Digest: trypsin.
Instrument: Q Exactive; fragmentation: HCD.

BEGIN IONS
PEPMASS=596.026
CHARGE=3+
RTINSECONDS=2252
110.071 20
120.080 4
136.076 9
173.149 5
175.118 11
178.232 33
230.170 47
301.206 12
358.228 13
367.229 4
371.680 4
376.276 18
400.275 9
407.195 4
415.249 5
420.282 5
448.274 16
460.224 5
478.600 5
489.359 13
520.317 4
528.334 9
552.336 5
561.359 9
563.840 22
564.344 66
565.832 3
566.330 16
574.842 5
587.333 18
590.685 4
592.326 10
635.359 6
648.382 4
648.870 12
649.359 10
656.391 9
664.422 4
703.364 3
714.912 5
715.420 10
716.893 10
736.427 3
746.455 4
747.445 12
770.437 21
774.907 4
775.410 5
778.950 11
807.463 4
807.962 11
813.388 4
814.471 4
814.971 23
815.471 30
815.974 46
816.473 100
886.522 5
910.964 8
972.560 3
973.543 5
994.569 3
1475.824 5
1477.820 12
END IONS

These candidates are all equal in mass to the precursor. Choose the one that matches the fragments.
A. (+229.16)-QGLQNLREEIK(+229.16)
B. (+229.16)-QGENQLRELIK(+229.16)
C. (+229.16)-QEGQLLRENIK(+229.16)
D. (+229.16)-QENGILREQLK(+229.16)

Candidate A, (+229.16)-QGLQNLREEIK(+229.16). Tally of matched b and y ions: 12 for A, 6 for B, 6 for C and 6 for D.

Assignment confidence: 0.99
Annotation:
230.170  cleaved tag
358.228  b1
376.276  y1
415.249  b2
489.359  y2
520.317  b7^2+
528.334  b3
565.832  y7^2+
649.359  b9^2+
656.391  b4
714.912  y10^2+
747.445  y4
770.437  b5
886.522  y5-NH3